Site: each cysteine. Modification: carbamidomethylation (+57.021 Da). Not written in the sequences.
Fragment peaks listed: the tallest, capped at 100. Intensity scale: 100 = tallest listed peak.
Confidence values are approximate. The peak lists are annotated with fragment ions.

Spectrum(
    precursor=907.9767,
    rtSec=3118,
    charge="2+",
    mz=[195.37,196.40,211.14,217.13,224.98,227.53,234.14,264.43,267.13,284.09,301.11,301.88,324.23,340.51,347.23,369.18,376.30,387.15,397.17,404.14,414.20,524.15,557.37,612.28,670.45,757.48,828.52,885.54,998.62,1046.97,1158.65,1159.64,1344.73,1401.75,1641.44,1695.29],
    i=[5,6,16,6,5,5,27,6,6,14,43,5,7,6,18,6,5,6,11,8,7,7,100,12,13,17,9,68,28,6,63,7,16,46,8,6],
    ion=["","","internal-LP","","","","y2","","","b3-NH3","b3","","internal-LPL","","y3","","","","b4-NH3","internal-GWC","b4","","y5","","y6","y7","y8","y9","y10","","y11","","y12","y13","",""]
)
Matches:
  GNELGWCLGASLPLLSK | 0.99
Mods: only the fixed ones
Formula: C81H131N21O24S
Calculated monoisotopic mass: 1813.9397 Da
Matched intensity: 82%
Bonds covered: 12 of 16
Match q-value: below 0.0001
Source protein: guanosine-diphosphatase (CTHT_0066010, G0SGE3)
Taxon: Chaetomium thermophilum

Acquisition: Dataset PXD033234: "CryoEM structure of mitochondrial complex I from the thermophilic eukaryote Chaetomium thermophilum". The sample is from Thermochaetoides thermophila. Sample conditions: material: purified mitochondrial complex I. Cleaved with trypsin. Fragment spectra were generated by HCD and measured on Orbitrap Fusion Lumos.